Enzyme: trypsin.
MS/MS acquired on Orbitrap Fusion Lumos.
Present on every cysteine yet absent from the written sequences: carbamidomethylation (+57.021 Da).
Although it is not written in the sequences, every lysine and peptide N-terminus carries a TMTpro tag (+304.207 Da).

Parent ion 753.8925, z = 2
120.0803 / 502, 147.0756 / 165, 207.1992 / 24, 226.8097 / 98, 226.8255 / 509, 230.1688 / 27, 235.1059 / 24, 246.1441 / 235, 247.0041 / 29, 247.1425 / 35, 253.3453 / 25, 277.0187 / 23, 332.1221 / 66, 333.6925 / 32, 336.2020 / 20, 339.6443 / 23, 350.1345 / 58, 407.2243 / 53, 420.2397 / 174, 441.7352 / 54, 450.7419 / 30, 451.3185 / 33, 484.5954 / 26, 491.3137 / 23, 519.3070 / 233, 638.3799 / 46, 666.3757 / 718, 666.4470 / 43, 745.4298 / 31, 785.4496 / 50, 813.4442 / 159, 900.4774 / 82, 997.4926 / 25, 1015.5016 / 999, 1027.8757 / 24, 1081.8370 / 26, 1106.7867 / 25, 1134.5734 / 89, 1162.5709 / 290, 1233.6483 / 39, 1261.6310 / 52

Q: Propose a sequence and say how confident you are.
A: DVFFSDFVVQ (confident, 99%)

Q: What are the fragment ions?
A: 120.0803 (Imm-F); 147.0756 (y1); 235.1059 (int(FS)); 246.1441 (y2); 247.1425 (int(VF)); 332.1221 (int(FSD-H2O)); 350.1345 (int(FSD)); 420.2397 (b1); 491.3137 (a2); 519.3070 (b2); 638.3799 (a3); 666.3757 (b3); 785.4496 (a4); 813.4442 (b4); 900.4774 (b5); 997.4926 (b6-H2O); 1015.5016 (b6); 1134.5734 (a7); 1162.5709 (b7); 1233.6483 (a8); 1261.6310 (b8)

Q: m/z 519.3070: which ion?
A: The signal at m/z 519.3070 corresponds to b2, namely the first 2 residues (DV), charge 1+.